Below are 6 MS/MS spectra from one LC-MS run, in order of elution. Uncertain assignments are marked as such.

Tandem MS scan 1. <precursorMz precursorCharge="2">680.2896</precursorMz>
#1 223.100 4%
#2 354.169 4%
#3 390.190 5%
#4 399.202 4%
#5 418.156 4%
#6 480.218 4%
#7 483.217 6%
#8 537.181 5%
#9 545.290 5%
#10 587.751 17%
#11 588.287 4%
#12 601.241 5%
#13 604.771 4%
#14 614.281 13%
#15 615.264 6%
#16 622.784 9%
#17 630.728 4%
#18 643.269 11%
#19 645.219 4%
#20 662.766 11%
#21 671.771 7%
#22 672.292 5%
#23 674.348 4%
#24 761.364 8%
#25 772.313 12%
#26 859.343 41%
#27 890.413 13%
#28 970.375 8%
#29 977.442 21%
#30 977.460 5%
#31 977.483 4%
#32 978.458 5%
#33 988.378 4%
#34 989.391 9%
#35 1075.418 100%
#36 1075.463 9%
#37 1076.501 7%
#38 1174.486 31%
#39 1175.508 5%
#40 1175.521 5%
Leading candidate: GQVSESEDS[Phospho]ITK (70%); alternatively GQVSESEDSIT[Phospho]K (30%)
Same sequence; the site is what is uncertain.
Marked peaks under the best match: 483.217 b5-18, 545.290 y5-98, 587.751 y10^2+, 643.269 y5, 671.771 precursor-17^2+, 761.364 y7-98, 772.313 y6, 859.343 y7, 890.413 y8-98, 970.375 y8-18, 977.442 y9-98, 988.378 y8, 1075.418 y9, 1076.501 y10-98, 1174.486 y10

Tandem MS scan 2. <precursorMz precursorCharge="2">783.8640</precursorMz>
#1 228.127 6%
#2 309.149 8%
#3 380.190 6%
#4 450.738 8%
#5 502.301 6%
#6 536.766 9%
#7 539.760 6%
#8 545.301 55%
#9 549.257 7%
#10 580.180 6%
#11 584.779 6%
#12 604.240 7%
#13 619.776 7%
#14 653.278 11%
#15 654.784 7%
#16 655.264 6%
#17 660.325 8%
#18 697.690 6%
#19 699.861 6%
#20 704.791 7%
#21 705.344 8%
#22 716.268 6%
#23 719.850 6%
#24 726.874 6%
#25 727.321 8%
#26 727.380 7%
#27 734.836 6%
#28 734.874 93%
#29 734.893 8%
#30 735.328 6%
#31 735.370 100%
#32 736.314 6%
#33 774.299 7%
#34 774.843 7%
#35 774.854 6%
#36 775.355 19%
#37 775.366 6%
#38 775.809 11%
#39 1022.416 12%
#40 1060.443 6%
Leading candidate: AGTVS[Phospho]PGKEDPVSSR (85%)
Marked peaks: 545.301 y5, 619.776 y11^2+, 653.278 b13^2+, 660.325 y6, 734.874 precursor-98^2+, 735.370 precursor-98^2+ M+1, 774.854 precursor-18^2+, 775.355 precursor-17^2+, 1022.416 b10

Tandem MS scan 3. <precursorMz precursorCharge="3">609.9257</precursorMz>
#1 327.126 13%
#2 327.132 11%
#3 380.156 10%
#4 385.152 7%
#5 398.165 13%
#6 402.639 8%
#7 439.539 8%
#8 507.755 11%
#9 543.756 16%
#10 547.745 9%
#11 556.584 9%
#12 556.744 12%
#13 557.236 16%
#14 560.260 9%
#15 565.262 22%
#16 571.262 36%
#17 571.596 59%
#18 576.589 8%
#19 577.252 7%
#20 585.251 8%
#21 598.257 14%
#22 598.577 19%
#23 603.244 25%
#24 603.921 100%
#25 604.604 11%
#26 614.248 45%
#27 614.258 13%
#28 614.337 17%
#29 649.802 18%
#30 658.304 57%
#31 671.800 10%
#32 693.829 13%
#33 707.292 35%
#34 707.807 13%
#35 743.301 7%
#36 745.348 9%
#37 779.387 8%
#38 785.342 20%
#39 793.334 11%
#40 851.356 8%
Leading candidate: QNTAWDTETS[Phospho]PRGER (75%); alternatively QNTAWDT[Phospho]ETSPRGER (5%); alternatively QNTAWDTET[Phospho]SPRGER (5%)
Same sequence; the site is what is uncertain.
Marked peaks under the best match: 327.132 b3-17, 398.165 b4-17, 507.755 y9-98^2+, 547.745 y9-18^2+, 556.744 y9^2+, 565.262 y10-98^2+, 603.921 precursor-18^3+, 614.258 y10^2+, 614.337 y5, 658.304 y11-98^2+, 693.829 y12-98^2+, 707.292 y11^2+, 793.334 y13^2+

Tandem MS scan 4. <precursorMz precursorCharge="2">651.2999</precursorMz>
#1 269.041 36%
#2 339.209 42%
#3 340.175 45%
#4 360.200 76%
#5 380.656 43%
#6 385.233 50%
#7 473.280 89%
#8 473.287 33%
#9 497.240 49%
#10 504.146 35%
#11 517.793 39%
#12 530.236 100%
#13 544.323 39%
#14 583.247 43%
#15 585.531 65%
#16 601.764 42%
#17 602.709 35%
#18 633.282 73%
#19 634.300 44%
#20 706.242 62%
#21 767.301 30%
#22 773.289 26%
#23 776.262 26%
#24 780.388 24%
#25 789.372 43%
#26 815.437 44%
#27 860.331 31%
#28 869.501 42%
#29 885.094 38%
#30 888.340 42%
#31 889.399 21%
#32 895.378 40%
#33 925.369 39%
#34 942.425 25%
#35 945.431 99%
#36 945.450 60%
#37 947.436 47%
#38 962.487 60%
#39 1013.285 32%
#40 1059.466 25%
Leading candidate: ELNGTY[Phospho]AIAGGR (75%); alternatively ELNGT[Phospho]YAIAGGR (15%)
Same sequence; the site is what is uncertain.
Marked peaks under the best match: 360.200 y4, 473.280 y5, 497.240 b5-18, 530.236 y10^2+, 544.323 y6, 925.369 b8-17, 945.431 y9, 1059.466 y10

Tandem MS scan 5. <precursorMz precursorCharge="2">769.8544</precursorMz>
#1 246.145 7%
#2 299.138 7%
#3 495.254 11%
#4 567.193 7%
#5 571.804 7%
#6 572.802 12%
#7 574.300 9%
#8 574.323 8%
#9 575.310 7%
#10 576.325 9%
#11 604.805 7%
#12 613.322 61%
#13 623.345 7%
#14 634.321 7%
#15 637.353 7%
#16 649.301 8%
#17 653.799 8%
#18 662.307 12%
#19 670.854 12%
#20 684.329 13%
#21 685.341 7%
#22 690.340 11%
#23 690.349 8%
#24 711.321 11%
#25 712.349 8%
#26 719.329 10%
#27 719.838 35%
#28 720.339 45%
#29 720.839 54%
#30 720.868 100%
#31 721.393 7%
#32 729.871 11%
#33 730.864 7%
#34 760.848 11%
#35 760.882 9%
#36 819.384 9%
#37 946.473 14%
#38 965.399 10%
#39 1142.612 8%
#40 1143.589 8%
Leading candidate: TNT[Phospho]PVKEDWNVR (99%)
Marked peaks: 299.138 b3-98, 495.254 b5-98, 571.804 y9^2+, 574.300 y4, 613.322 y10-98^2+, 623.345 b6-98, 653.799 y10-17^2+, 662.307 y10^2+, 719.329 y11^2+, 720.868 precursor-98^2+, 760.848 precursor-18^2+, 946.473 y7, 965.399 b8, 1142.612 y9

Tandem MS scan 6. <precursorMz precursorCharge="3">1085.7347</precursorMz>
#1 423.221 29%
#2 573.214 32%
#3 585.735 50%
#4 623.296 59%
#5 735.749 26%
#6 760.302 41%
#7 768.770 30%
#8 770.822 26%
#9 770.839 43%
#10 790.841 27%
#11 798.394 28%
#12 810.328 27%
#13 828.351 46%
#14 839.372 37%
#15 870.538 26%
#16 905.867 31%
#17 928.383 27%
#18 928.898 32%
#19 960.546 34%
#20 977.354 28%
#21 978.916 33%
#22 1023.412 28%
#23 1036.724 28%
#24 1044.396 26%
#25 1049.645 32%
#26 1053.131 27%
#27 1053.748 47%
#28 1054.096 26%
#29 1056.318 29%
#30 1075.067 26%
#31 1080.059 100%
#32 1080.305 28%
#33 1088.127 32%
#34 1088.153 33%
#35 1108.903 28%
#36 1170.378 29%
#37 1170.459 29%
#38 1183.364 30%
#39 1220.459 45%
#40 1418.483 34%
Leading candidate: EGQEENETC[Carbamidomethyl]S[Phospho]GGNENQELQDGC[Carbamidomethyl]SEAFEK (40%); alternatively EGQEENET[Phospho]C[Carbamidomethyl]SGGNENQELQDGC[Carbamidomethyl]SEAFEK (15%)
Same sequence; the site is what is uncertain.
Marked peaks under the best match: 423.221 y3, 573.214 b5, 585.735 y10^2+, 623.296 y5, 770.839 y13^2+, 1080.059 precursor-17^3+, 1170.459 y10, 1220.459 y21^2+

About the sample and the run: Sampled organism(s): Homo sapiens. Recorded for this sample: strain: HEK293T; material: cell lysate; extract: TiO2 phosphopeptide enrichment. Proteolysis: trypsin.